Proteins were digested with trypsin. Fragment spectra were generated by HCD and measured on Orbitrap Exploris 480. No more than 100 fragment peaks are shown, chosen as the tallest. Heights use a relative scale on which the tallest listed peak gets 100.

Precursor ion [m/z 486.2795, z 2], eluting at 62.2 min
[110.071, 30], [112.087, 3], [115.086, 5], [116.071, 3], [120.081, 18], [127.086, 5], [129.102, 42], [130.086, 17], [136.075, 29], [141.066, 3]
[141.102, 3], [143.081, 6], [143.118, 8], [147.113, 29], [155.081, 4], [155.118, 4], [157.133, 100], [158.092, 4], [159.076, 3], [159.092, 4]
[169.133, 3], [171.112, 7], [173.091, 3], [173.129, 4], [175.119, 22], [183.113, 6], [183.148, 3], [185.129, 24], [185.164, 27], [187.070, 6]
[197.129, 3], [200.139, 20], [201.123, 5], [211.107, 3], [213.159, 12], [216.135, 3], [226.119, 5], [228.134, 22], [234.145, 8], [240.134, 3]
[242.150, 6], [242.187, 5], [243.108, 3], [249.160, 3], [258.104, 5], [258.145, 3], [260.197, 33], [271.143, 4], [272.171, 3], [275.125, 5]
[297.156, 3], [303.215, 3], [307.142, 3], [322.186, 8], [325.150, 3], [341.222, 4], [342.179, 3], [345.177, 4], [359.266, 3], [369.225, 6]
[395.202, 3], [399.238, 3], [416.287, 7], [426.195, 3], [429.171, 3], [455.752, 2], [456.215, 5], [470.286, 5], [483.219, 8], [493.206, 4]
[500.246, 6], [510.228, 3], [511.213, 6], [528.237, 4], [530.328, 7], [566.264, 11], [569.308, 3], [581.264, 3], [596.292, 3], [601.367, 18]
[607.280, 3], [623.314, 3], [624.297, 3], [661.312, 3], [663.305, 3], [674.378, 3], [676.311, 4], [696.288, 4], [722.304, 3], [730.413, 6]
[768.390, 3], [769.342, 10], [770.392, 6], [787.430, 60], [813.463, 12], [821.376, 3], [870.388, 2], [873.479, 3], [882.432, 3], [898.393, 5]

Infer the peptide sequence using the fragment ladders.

With m/z 486.2795 and charge 2+, the precursor has a neutral mass of 970.544 Da.

y ladder (C-terminus first), start = water + proton (19.018):
y1 147.113: +128.095 = K
y2 260.197: +113.084 = L/I
y3 359.266: +99.069 = V
y4 416.287: +57.021 = G
y5 530.328: +114.041 = N
y6 601.367: +71.039 = A
y7 730.413: +129.046 = E
y8 787.430: +57.017 = G
Subtract the last y ion from the whole peptide (MH+): 184.12 = a gap that fits A + L/I (order open)

We read the b series from the N-terminus, starting from a proton (1.007):
b2 185.129: +184.122 = a gap that fits A + L/I (order open)
b3 242.150: +57.021 = G

Combined: <gap 184.122>GEANGVLK. These steps give only the mass of each gap. Mass does not tell L from I, so L stands for either.

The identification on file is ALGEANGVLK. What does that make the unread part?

The gap of 184.122 is AL, calculated 184.121.
Total: 970.545 Da calculated, 970.544 Da from the precursor.

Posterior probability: 99%
Fragment assignments:
157.13,a2
787.43,y8
129.10,y1-H2O
260.20,y2
147.11,y1
185.13,b2
601.37,y6
130.09,y1-NH3
416.29,y4
530.33,y5
730.41,y7
242.15,b3
242.19,y2-H2O
271.14,internal-NGV
243.11,internal-ANG
342.18,internal-ANGV
359.27,y3